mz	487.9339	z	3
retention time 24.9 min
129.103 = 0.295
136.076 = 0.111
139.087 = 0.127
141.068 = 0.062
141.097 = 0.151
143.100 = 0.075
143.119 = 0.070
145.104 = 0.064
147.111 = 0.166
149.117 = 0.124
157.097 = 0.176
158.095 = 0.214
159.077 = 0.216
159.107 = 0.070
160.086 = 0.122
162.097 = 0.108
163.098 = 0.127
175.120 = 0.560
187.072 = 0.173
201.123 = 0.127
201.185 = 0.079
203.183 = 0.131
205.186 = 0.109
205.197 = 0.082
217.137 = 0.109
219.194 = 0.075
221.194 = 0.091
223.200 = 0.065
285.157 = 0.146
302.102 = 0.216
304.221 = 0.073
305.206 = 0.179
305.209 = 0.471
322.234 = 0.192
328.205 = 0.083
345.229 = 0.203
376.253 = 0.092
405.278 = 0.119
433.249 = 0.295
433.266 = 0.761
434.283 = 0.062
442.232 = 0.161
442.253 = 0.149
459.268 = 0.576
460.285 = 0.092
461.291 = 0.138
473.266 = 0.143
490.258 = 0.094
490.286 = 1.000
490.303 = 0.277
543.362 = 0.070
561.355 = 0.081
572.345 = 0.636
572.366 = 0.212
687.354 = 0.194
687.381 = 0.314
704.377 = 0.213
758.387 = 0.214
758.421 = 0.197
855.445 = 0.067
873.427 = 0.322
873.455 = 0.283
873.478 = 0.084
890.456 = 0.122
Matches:
1. [+304.2054]-QGVDADINGLR, probability 0.99
Modified residues: an iTRAQ 8-plex tag on the N-terminus
Molecular formula: C54[13C]7H104N19[15N]O21
Error: -6.2 ppm
Intensity explained: 61%
Bonds covered: 9 of 10
Observed mass: 1460.780 Da
Stretches of unproven order: G9-L10
Assignments: [(175.120, "y1"), (345.229, "y3"), (459.268, "y4"), (572.345, "y5"), (687.381, "y6"), (758.421, "y7"), (873.455, "y8"), (433.266, "b1"), (490.286, "b2"), (704.377, "b4"), (890.456, "b6"), (158.095, "y1-NH3"), (442.232, "y4-NH3"), (855.445, "y8-H2O"), (473.266, "b2-NH3"), (687.354, "b4-NH3"), (758.387, "b5-NH3"), (873.427, "b6-NH3"), (405.278, "a1"), (561.355, "a3"), (129.103, "internal-GV-CO"), (157.097, "internal-GV"), (159.077, "internal-DA-CO"), (187.072, "internal-DA"), (285.157, "internal-ING"), (302.102, "internal-DAD")]

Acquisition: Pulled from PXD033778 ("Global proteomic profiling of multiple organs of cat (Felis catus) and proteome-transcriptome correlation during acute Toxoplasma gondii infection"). The sample was sourced from Felis catus. Sample details: time: 7 days post-infection. Proteolysis was carried out with trypsin. The measurements were made on TripleTOF 5600.